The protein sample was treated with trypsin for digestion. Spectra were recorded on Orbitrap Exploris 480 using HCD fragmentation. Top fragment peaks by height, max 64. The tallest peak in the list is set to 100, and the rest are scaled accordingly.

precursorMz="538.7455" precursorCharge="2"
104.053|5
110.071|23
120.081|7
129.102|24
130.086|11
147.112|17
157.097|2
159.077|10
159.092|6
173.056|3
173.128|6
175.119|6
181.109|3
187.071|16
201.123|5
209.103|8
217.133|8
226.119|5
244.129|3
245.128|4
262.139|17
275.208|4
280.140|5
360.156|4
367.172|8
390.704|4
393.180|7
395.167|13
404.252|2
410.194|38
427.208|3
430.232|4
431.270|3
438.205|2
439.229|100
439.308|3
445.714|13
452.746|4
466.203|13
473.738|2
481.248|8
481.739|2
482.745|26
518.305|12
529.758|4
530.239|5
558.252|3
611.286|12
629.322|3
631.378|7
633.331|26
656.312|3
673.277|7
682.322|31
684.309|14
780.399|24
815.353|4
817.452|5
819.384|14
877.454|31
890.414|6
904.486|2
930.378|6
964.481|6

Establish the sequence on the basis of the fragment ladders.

A neutral mass of 1075.476 Da follows from the precursor at m/z 538.7455 with charge 2+.

With water plus a proton (19.018) as the starting point, the y ladder from the C-terminus reads:
y1 147.112: +128.094 = K
y2 262.139: +115.027 = D
y3 393.180: +131.041 = M
y5 611.286: +218.106 = perhaps A + F (order unknown)
y6 682.322: +71.036 = A
y7 819.384: +137.062 = H
y8 890.414: +71.030 = A
Difference between MH+ and the last y ion: 186.07 = perhaps W, or A + D, or E + G (order unknown)

b ions, from the N-terminus, starting at a proton (1.007):
b? 187.071: +186.064 = perhaps W, or A + D, or E + G (order unknown)
b? 395.167: +208.096 = perhaps A + H (order unknown)
b? 466.203: +71.036 = A
b? 684.309: +218.106 = perhaps A + F (order unknown)
b? 815.353: +131.044 = M
b? 930.378: +115.025 = D
Taking water and the last b ion from MH+ leaves 128.10 = K

From these steps alone: {186.064}AHA{218.106}MDK.

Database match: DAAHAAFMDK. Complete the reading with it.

DA accounts for the 186.064 gap (calc. 186.064).
AF accounts for the 218.106 gap (calc. 218.106).
The peptide's calculated mass is 1075.476 Da.

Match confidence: almost certain, 99%
Explained peaks: 104.053 (imm. M) | 110.071 (imm. H) | 120.081 (imm. F) | 129.102 (y1-H2O) | 130.086 (y1-NH3) | 147.112 (y1) | 159.077 (a2) | 181.109 (internal AH-CO) | 187.071 (b2) | 209.103 (internal AH) | 244.129 (y2-H2O) | 262.139 (y2) | 280.140 (internal AAH) | 367.172 (a4) | 393.180 (y3) | 395.167 (b4) | 410.194 (y7(2+)) | 427.208 (internal HAAF) | 445.714 (y8(2+)) | 466.203 (b5) | 611.286 (y5) | 656.312 (a7) | 682.322 (y6) | 684.309 (b7) | 815.353 (b8) | 819.384 (y7) | 890.414 (y8) | 930.378 (b9)
Probably mixed in: ISPFDSAGKR (2+, m/z 539.29): 175.119 (y1) | 201.123 (b2) | 431.270 (y4) | 518.305 (y5) | 633.331 (y6) | 780.399 (y7) | 877.454 (y8) | 964.481 (y9)